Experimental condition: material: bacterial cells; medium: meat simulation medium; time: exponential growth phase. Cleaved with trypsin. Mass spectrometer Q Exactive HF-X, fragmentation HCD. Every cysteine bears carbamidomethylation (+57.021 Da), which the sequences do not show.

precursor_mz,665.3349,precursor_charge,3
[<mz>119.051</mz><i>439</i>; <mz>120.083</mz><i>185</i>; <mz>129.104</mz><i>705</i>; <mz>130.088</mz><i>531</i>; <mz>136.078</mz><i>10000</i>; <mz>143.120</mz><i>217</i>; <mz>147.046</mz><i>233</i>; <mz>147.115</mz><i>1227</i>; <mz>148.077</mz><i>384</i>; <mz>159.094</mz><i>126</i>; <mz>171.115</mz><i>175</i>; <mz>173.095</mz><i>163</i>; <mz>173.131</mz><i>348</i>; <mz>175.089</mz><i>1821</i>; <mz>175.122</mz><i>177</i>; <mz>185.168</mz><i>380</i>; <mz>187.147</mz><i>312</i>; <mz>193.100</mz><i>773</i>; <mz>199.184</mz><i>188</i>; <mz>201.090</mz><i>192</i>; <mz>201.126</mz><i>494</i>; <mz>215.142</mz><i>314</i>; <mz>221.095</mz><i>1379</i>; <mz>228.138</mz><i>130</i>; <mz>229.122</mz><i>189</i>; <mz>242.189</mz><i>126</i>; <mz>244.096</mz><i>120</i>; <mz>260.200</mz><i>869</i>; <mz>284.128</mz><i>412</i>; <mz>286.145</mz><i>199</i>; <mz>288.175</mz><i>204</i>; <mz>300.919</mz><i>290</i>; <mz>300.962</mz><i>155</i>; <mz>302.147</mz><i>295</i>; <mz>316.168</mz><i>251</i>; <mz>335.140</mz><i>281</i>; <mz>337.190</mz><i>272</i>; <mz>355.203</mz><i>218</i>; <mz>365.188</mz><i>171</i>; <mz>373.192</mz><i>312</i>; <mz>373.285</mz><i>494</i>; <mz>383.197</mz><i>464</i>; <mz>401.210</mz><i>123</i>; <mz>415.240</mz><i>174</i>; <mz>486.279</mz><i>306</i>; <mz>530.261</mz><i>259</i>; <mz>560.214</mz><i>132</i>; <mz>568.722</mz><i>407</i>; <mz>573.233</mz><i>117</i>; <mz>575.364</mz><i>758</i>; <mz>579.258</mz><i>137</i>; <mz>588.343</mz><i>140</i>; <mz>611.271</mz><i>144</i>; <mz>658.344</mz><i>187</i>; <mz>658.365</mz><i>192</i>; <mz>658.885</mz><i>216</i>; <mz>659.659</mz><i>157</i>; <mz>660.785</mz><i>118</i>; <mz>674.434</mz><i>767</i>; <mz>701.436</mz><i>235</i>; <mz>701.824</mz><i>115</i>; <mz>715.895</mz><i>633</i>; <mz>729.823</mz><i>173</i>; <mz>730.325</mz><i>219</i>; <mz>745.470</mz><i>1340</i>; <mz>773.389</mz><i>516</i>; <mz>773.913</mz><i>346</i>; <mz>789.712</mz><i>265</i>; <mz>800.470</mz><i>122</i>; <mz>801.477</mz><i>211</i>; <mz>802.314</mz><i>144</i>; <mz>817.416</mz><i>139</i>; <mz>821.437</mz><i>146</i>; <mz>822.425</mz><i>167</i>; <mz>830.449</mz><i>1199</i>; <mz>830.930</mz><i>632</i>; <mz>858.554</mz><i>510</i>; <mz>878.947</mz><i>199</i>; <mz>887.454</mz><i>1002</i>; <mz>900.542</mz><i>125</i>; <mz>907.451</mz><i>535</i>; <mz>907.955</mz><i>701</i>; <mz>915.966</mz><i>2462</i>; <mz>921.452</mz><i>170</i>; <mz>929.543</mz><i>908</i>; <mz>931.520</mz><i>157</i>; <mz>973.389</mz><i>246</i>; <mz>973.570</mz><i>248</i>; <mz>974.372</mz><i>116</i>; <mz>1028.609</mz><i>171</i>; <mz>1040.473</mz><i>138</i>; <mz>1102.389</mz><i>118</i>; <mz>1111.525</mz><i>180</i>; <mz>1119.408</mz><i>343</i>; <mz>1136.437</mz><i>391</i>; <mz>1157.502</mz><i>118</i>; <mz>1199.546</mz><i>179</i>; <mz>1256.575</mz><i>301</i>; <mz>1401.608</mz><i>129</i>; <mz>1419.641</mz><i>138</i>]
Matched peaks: 136.078 -> imm. Y, 915.966 -> y16^2+, 221.095 -> b2, 745.470 -> y6, 147.115 -> y1, 887.454 -> y15^2+, 260.200 -> y2, 193.100 -> a2, 674.434 -> y5, 575.364 -> y4, 129.104 -> y1-H2O, 907.955 -> y16-NH3^2+ 13C, 715.895 -> y12^2+, 907.451 -> y16-NH3^2+, 130.088 -> y1-NH3, 858.554 -> y7, 201.126 -> internal-DI-CO, 373.285 -> y3, 568.722 -> b10^2+, 1136.437 -> b10, 1119.408 -> b10-NH3, 187.147 -> y3^2+, 373.192 -> internal-AVW[+15.9949], 486.279 -> internal-IAVW[+15.9949], 335.140 -> b3, 316.168 -> internal-W[+15.9949]L, 143.120 -> internal-AV-CO, 288.175 -> internal-W[+15.9949]L-CO, 878.947 -> y15-NH3^2+, 229.122 -> internal-DI, 171.115 -> internal-AV, 415.240 -> internal-VW[+15.9949]L, 659.659 -> p-NH3^3+, 1419.641 -> b13, 560.214 -> b10-NH3^2+, 1401.608 -> b13-H2O, 159.094 -> imm. W, 242.189 -> y2-H2O, 660.785 -> b12^2+
Putative peptide: YGNNDDRADDIAVW[+15.9949]LLK, 0.90
PTMs: oxidation on W14
Chemical formula: C87H132N24O30
Monoisotopic mass: 1992.9541 Da
Mass error: +14.4 ppm
Bonds covered: 11 of 16
Observed mass: 1992.983 Da